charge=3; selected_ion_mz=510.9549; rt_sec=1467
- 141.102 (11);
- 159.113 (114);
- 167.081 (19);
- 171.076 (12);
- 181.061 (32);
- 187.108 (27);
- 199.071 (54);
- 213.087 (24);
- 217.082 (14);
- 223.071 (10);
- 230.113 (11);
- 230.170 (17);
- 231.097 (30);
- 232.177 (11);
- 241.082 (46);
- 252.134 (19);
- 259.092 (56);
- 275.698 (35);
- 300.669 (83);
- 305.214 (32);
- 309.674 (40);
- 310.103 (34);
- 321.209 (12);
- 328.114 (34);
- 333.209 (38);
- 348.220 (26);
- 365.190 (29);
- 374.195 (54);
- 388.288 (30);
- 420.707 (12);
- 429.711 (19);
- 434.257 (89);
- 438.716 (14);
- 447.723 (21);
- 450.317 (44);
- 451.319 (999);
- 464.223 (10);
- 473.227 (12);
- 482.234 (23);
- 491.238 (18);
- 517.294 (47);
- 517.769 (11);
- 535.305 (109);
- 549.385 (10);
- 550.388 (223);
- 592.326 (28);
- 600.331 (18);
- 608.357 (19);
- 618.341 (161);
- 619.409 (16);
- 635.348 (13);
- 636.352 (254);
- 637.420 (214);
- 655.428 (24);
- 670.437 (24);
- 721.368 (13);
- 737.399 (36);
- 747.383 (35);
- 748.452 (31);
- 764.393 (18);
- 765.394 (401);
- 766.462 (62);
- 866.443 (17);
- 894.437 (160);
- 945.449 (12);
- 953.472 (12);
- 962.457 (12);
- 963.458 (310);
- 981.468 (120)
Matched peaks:
- internal-SV-28, 159.113
- internal-SV, 187.108
- internal-ES-18, 199.071
- internal-TE-18, 213.087
- internal-ES, 217.082
- internal-TE, 231.097
- internal-EE-18, 241.082
- internal-EE, 259.092
- y2(2+), 275.698
- intact tag, 305.214
- b1, 434.257
- y1, 451.319
- b2-18, 517.294
- b2, 535.305
- y2, 550.388
- a3, 608.357
- b3-18, 618.341
- y3-18, 619.409
- b3, 636.352
- y3, 637.420
- a4, 737.399
- b4-18, 747.383
- y4-18, 748.452
- b4, 765.394
- y4, 766.462
- a5, 866.443
- b5, 894.437
- a6, 953.472
- b6-18, 963.458
- b6, 981.468
Candidate: (tmtpro)-ETTEESVK(tmtpro) (99%)
PTMs: a TMTpro tag on the N-terminus and a TMTpro tag on K8
Precursor mass error: -0.3 ppm
Share of listed intensity explained: 81%
Bond coverage: 7 of 7
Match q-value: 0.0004
Measured neutral mass: 1529.843 Da

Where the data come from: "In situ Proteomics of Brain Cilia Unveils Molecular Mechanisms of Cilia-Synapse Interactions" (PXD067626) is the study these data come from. Species: Mus musculus. Experimental condition: extract: streptavidin-enriched biotinylated proteins; fraction: fraction 2. The proteins had been digested by trypsin. The method of fragmentation was HCD.